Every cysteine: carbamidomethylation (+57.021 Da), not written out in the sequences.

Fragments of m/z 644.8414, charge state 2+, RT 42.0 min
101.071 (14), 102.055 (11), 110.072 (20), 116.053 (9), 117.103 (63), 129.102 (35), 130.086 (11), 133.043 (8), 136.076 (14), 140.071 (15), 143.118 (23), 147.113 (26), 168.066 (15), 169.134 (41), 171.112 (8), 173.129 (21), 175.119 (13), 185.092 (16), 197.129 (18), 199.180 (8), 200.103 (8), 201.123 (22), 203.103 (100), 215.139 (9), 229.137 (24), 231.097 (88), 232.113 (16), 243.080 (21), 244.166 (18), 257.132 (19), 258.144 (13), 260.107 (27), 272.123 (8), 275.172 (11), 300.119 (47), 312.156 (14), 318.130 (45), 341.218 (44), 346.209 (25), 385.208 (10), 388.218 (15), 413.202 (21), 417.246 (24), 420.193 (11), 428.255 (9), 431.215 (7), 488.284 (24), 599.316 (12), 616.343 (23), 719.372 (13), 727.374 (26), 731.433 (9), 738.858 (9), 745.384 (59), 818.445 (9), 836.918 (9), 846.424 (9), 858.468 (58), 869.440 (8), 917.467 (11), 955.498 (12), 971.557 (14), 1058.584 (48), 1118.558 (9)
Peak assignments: 147.113 y1+ | 275.172 y2+ | 346.209 y3+ | 417.246 y4+ | 488.284 y5+ | 616.343 y6+ | 745.384 y7+ | 858.468 y8+ | 971.557 y9+ | 1058.584 y10+ | 231.097 b2+ | 318.130 b3+ | 431.215 b4+ | 129.102 y1-H2O+ | 130.086 y1-NH3+ | 258.144 y2-NH3+ | 599.316 y6-NH3+ | 727.374 y7-H2O+ | 300.119 b3-H2O+ | 413.202 b4-H2O+ | 203.103 a2+ | 173.129 int SL-CO | 200.103 int QA | 201.123 int SL | 101.071 Imm-Q | 102.055 Imm-E
Call: TESLLEQAAAQK, probability 0.99
PTMs: none
From protein: TadE-like domain-containing protein (MXAN_1146, Q1DD67)
Residues: 207-218
Precursor neutral mass: 1287.668 Da
Residues whose order the peaks leave open: T1-E2

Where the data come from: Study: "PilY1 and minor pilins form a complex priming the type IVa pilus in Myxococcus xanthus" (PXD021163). The sample was sourced from Myxococcus xanthus DK 1622. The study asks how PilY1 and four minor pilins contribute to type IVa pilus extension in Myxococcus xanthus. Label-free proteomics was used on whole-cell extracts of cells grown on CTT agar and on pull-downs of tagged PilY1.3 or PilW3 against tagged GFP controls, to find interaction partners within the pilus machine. Experimental condition: strain: DK1622 derivative. Proteins were cut into peptides with trypsin. Instrument of acquisition: Q Exactive.